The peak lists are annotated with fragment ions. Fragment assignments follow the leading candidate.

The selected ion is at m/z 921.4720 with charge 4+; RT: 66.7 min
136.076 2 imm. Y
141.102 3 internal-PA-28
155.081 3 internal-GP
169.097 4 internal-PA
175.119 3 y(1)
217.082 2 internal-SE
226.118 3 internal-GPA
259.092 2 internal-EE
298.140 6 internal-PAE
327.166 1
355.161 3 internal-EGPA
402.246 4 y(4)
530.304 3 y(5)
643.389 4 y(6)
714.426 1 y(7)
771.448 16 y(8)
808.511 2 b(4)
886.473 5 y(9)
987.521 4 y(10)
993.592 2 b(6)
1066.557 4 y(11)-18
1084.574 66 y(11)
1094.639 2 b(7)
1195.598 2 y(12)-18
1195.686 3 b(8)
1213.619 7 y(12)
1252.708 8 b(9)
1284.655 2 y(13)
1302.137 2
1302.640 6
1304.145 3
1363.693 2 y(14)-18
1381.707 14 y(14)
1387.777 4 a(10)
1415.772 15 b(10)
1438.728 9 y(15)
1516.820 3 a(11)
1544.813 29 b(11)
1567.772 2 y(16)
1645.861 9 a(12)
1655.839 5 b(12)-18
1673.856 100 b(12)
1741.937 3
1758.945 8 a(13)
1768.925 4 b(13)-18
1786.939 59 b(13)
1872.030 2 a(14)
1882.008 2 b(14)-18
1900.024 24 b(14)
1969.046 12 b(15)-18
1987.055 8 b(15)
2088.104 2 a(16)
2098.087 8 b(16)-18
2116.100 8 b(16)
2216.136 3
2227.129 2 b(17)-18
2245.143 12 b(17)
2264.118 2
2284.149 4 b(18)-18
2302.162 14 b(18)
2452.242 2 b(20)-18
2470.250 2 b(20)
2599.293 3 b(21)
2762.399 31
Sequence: [TMTpro]-RLPHNATTGYEELLSEEGPAEPTDGALQGGLR
Probability: 99%
Modified residues: a TMTpro tag on the N-terminus | Chemical formula: C152[13C]7H253N43[15N]2O55 | Calculated monoisotopic mass: 3681.8559 Da | Error: +0.8 ppm | Intensity explained: 91% | Bonds covered: 25 of 31 | Taxon: Rattus norvegicus | Measured neutral mass: 3681.859 Da

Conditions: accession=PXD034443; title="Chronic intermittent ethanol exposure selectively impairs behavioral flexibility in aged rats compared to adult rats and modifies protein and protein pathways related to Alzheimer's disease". The sample derives from Rattus norvegicus. The sample: material: hippocampus; time: young adult (8 weeks old at start); tmt mix: ethanol gavage and water gavage rats; fraction: 14. Protease used: trypsin. The instrument used was Q Exactive HF.